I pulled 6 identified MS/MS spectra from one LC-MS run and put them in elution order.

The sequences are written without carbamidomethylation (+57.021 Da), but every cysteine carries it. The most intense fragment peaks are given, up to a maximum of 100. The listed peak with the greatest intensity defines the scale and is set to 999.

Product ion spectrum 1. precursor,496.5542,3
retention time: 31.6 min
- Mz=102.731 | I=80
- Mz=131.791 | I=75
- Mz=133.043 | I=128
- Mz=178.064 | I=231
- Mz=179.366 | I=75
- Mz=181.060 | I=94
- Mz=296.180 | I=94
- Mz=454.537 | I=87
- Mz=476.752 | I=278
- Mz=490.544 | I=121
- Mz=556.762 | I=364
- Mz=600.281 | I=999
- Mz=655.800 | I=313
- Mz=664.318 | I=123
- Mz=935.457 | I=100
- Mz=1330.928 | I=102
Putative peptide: CQSCGGSYRASVR - 90%
Monoisotopic mass: 1486.6405 Da
Bond coverage: 4 of 12
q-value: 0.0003
Ions assigned: [(133.04, "a1"), (476.75, "y9^2"), (490.54, "precursor-18^3"), (556.76, "y10^2"), (600.28, "y11^2"), (655.80, "y12-17^2"), (664.32, "y12^2"), (935.46, "y9-17")]

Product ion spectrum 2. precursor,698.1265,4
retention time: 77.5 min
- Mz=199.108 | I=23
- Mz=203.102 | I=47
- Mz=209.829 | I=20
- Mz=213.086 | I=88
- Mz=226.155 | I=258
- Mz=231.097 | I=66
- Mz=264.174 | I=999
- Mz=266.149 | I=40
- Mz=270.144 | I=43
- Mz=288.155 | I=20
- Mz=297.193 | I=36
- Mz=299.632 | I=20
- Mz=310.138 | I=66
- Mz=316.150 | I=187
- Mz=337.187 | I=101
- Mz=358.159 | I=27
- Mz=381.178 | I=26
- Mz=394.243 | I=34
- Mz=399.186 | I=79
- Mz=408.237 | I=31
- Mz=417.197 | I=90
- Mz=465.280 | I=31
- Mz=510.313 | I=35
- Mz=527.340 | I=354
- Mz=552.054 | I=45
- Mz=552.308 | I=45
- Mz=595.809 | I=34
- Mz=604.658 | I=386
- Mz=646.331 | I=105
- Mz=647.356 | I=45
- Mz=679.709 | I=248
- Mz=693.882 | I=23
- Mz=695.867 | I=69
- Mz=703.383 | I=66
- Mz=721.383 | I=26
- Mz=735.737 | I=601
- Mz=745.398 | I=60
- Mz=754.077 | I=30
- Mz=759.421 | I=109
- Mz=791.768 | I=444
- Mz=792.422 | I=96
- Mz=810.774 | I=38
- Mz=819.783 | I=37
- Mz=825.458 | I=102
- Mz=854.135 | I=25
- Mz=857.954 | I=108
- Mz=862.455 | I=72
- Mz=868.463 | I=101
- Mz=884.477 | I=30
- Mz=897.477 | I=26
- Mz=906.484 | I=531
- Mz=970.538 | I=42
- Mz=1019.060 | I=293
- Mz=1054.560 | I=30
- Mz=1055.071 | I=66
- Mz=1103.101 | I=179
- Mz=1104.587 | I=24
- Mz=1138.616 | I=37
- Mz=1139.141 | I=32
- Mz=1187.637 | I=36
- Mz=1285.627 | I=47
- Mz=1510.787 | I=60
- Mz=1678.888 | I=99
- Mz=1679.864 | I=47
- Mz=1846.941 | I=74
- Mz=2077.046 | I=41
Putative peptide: SVETPAPAPKPPQVVTTTTTGSDPRVR - 99%
Monoisotopic mass: 2788.4719 Da
Bond coverage: 15 of 26
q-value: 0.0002
Ions assigned: [(199.11, "int. TP"), (203.10, "int. TT"), (213.09, "int. DP"), (226.16, "int. PK"), (231.10, "int. ET"), (264.17, "y4^2"), (266.15, "int. PAP"), (270.14, "int. TPA"), (288.16, "a3"), (297.19, "int. APK"), (316.15, "b3"), (337.19, "int. PAPA"), (394.24, "int. PAPK"), (399.19, "b4-18"), (417.20, "b4"), (510.31, "y4-17"), (527.34, "y4"), (595.81, "y11^2"), (604.66, "y17^3"), (646.33, "y12^2"), (647.36, "y18^3"), (679.71, "y19^3"), (695.87, "y13^2"), (703.38, "y20^3"), (735.74, "y21^3"), (745.40, "y14^2"), (759.42, "y22^3"), (791.77, "y23^3"), (825.46, "y24^3"), (857.95, "y16^2"), (868.46, "y25^3"), (897.48, "y17-18^2"), (906.48, "y17^2"), (970.54, "y18^2"), (1019.06, "y19^2"), (1103.10, "y21^2"), (1138.62, "y22^2")]

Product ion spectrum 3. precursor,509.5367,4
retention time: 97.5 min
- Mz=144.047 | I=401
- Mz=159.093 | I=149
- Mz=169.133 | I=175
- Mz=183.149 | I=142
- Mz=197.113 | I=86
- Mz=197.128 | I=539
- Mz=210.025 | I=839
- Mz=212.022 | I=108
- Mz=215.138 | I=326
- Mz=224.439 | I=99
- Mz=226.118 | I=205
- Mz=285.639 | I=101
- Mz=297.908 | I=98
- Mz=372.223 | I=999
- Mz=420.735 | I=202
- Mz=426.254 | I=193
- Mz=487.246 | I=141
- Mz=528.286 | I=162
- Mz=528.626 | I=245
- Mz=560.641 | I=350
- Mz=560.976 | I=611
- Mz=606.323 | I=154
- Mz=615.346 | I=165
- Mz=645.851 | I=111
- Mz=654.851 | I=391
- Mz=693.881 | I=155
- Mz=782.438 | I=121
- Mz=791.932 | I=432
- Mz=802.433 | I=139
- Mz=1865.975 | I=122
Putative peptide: ELLPPVTKENIWKDPQK - 90%
Monoisotopic mass: 2034.1150 Da
Bond coverage: 6 of 16
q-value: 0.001
Ions assigned: [(159.09, "immonium W"), (215.14, "a2"), (372.22, "y3"), (420.74, "y14^4"), (487.25, "y4"), (528.29, "y13^3"), (528.63, "y13^3 iso1"), (560.64, "y14^3"), (560.98, "y14^3 iso1"), (615.35, "y5"), (693.88, "y11^2"), (791.93, "y13^2")]

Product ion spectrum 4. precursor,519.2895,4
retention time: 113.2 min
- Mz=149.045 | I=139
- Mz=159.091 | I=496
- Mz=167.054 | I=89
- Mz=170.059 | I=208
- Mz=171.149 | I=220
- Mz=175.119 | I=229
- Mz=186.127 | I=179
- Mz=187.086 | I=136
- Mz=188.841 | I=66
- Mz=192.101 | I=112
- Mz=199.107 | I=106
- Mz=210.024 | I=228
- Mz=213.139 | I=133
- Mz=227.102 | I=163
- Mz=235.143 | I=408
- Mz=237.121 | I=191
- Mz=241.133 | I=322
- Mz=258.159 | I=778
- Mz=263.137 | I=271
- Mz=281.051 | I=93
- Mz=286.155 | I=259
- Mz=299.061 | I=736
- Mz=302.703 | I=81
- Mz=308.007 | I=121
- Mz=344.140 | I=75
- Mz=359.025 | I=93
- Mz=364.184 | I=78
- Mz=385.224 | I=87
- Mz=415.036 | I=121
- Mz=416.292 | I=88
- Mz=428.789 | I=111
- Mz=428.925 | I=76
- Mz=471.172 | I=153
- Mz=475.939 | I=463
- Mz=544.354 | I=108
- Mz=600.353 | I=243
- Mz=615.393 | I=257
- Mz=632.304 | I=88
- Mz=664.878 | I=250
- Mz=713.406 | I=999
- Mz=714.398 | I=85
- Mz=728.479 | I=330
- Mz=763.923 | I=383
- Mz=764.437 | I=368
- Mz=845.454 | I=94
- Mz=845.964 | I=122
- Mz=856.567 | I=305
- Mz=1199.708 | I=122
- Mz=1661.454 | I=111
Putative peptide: WVVYTPEDEVKLAQLKR - 99%
Monoisotopic mass: 2073.1259 Da
Bond coverage: 12 of 16
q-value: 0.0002
Ions assigned: [(159.09, "immonium W"), (175.12, "y1"), (199.11, "int. TP"), (227.10, "int. PE"), (235.14, "int. VY-28"), (258.16, "a2"), (263.14, "int. VY"), (286.16, "b2"), (364.18, "int. VYT"), (385.22, "b3"), (416.29, "y3"), (428.79, "y7^2"), (471.17, "int. PEDE"), (475.94, "y12^3"), (544.35, "y4"), (600.35, "y10^2"), (615.39, "y5"), (664.88, "y11^2"), (713.41, "y12^2"), (728.48, "y6"), (763.92, "y13^2"), (845.45, "y14^2"), (856.57, "y7"), (1199.71, "y10")]

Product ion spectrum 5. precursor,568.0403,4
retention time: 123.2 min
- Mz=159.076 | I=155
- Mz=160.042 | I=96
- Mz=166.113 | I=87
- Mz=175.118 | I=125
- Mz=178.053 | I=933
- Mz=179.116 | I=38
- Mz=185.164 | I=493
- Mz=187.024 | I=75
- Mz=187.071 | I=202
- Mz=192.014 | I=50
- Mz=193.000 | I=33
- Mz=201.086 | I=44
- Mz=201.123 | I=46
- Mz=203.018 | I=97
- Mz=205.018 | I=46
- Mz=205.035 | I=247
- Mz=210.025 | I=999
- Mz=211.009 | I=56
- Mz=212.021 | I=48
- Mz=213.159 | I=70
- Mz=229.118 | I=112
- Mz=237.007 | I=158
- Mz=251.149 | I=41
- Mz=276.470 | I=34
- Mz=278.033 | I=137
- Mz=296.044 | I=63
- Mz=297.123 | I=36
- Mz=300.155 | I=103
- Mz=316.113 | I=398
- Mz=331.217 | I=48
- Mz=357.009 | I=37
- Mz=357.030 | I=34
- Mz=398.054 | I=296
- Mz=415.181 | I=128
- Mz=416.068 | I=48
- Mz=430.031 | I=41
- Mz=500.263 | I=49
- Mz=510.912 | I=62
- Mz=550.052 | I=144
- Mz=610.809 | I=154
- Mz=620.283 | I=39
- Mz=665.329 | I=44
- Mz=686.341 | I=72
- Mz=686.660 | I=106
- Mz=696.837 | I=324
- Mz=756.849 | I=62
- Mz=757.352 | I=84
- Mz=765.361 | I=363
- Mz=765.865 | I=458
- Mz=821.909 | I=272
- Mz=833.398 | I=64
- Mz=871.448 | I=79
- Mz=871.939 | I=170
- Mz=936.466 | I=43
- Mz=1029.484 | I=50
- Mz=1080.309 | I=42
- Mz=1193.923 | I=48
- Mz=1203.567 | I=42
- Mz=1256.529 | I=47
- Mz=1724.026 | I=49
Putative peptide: VIDAEVLHGDEQLFWGERR - 90%
Monoisotopic mass: 2268.1287 Da
Bond coverage: 8 of 18
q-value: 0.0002
Ions assigned: [(166.11, "y2^2"), (175.12, "y1"), (185.16, "a2"), (213.16, "b2"), (300.16, "int. IDA"), (316.11, "int. DAE"), (331.22, "y2"), (415.18, "int. DAEV"), (500.26, "y4-17"), (610.81, "y9^2"), (686.34, "y17^3"), (696.84, "y11^2"), (756.85, "y12-17^2"), (757.35, "y12-17^2 iso1"), (765.36, "y12^2"), (765.87, "y12^2 iso1"), (821.91, "y13^2"), (833.40, "y6-17"), (871.45, "y14^2"), (1203.57, "y9-17")]

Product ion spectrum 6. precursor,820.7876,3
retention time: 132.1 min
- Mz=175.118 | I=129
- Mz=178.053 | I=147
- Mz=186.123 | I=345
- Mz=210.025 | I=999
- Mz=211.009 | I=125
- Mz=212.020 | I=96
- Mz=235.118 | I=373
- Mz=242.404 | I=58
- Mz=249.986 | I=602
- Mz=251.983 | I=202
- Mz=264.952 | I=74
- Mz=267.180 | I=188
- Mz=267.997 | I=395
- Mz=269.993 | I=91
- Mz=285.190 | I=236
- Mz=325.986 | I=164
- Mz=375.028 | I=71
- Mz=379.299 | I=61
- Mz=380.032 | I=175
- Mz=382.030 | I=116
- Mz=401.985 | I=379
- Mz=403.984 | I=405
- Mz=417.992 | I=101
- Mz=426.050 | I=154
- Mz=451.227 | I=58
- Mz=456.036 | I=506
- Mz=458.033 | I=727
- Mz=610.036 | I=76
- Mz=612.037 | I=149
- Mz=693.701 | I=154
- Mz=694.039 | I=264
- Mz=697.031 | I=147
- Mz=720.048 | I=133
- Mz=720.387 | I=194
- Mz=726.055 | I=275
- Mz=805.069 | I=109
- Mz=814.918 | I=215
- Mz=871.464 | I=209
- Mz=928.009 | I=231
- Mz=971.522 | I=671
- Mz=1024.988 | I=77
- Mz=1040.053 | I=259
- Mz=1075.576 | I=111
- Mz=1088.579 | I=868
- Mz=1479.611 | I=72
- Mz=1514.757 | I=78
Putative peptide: GKVPHSLIYNIYPYLEEIRR - 90%
Monoisotopic mass: 2459.3325 Da
Bond coverage: 9 of 19
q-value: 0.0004
Ions assigned: [(175.12, "y1"), (186.12, "b2"), (267.18, "b3-18"), (285.19, "b3"), (726.06, "y17^3"), (814.92, "y12^2"), (871.46, "y13^2"), (928.01, "y14^2"), (971.52, "y15^2"), (1040.05, "y16^2"), (1075.58, "y8"), (1088.58, "y17^2")]

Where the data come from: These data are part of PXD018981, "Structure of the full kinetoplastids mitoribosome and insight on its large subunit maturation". The study covers Leishmania tarentolae and Trypanosoma cruzi cruzi. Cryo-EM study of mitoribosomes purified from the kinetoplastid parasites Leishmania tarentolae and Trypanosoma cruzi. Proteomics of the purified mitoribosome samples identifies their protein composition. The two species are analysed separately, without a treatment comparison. Enzyme: trypsin. The mass spectrometer used for acquisition was Q Exactive.